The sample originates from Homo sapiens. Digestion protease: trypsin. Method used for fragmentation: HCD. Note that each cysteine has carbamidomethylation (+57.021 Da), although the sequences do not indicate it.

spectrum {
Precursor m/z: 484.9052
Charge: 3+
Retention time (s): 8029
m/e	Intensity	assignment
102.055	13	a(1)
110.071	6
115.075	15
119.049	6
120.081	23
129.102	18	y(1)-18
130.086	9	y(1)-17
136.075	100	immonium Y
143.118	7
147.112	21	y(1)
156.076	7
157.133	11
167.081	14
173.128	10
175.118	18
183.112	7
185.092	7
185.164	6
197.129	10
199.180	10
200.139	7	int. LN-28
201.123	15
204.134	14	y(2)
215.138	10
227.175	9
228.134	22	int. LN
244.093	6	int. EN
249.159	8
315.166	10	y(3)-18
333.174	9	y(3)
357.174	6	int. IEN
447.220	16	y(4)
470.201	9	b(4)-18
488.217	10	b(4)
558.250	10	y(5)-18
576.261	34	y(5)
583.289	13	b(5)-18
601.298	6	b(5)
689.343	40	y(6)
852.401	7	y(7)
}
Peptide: EMLNLYIENEGK
How sure: confident, 99%
PTMs: none; Chemical formula: C63H101N15O22S; Calculated mass: 1451.6966 Da; Explained intensity: 66%; Cleavages seen: 8 of 11; From protein: Heat shock 70 kDa protein 4 (HSPA4, P34932); Position in protein: 592-603; Precursor neutral mass: 1451.694 Da; Stretches of unproven order: E1-N4